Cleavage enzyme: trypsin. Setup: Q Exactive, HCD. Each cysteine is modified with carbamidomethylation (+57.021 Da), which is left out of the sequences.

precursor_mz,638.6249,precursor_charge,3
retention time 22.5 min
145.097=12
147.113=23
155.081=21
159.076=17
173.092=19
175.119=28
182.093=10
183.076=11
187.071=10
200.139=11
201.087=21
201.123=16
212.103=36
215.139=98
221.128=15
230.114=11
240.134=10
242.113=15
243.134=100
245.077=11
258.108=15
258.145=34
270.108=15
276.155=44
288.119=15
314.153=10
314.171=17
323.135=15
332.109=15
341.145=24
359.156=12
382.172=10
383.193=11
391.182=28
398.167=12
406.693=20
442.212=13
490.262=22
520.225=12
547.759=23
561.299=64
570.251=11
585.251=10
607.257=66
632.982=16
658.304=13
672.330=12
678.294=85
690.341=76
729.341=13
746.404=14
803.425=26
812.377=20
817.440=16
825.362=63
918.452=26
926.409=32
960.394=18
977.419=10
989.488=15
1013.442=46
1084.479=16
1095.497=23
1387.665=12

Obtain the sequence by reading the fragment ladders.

The precursor has m/z 638.6249 and charge 3+, which gives a neutral mass of 1912.853 Da.

The y series is read from the C-terminus and starts from water plus a proton (19.018):
y1 147.113: +128.095 = K
y2 276.155: +129.042 = E
y3 391.182: +115.027 = D
y4 520.225: +129.043 = E
y5 607.257: +87.032 = S
y6 678.294: +71.037 = A
y7 825.362: +147.068 = F
y8 926.409: +101.047 = T
y9 1013.442: +87.033 = S
y10 1084.479: +71.037 = A
Subtracting the last y ion from MH+: 829.38 = unidentified residues

b series (read from the N-terminus; start 1.007, a proton):
b2 243.134: +242.127 = a mass that would fit E + L/I, or K + N
b3 314.171: +71.037 = A
b(n) 658.304: +344.133 = unidentified residues
b(n) 729.341: +71.037 = A

b 729.341 plus y 1084.479 differs from the neutral mass plus two protons by 101.05 = T

Reading, N- to C-terminus: [242.127]A[344.133]ATASTFASEDEK (unresolved stretches are given as masses).

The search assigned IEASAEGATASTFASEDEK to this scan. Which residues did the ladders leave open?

242.127 = IE (calculated 242.127)
344.133 = SAEG (calculated 344.133)
Peptide mass: 1912.854 Da (calculated).

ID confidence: 0.99
Peaks accounted for: 147.113 (y1); 276.155 (y2); 391.182 (y3); 520.225 (y4); 607.257 (y5); 678.294 (y6); 825.362 (y7); 926.409 (y8); 1013.442 (y9); 1084.479 (y10); 243.134 (b2); 314.171 (b3); 658.304 (b7); 729.341 (b8); 258.145 (y2-H2O); 383.193 (b4-H2O); 812.377 (b9-H2O); 215.139 (a2); 145.097 (int AT-CO); 155.081 (int AT-H2O); 159.076 (int AS); 173.092 (int AT); 183.076 (int EA-H2O); 187.071 (int EG); 201.087 (int EA); 212.103 (int ASA-H2O); 230.114 (int ASA); 245.077 (int ED); 258.108 (int AEG); 270.108 (int EAS-H2O); 288.119 (int EAS); 332.109 (int SED); 359.156 (int EASA)